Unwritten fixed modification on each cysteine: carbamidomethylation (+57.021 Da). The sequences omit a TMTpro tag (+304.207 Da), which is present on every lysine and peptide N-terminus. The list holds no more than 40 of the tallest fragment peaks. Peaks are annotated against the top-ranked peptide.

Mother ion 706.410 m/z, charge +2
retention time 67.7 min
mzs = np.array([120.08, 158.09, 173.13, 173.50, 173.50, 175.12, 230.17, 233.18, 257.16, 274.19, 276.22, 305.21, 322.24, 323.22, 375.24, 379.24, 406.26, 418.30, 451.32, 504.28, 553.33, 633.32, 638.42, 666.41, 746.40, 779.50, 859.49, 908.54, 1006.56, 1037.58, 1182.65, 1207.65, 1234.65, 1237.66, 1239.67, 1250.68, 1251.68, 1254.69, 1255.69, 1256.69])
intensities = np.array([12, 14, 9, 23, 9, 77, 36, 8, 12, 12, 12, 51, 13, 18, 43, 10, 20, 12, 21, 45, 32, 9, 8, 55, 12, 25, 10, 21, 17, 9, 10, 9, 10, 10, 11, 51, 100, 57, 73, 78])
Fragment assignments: Imm-F (120.08); y1-NH3 (158.09); y1 (175.12); y2-NH3 (257.16); y2 (274.19); cleaved tag (305.21); y3 (375.24); b1 (406.26); y4 (504.28); b2 (553.33); y5 (633.32); a3 (638.42); b3 (666.41); y6 (746.40); b4 (779.50); y7 (859.49); b5 (908.54); y8 (1006.56); b6 (1037.58)
Peptide: TFIIEETVR
Chance of being right: 99%
Also possible: none
Elemental formula: C58[13C]7H107N13[15N]2O19 | Matched intensity: 46% | Cleavages seen: 8 of 8 | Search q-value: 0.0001 | Neutral mass: 1410.805 Da | Stretches of unproven order: none

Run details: The sample material stems from Rattus norvegicus. Sample conditions: material: whole brain. The digest was prepared with trypsin. The peptide ions were fragmented by HCD; the mass spectrometer was Orbitrap Fusion.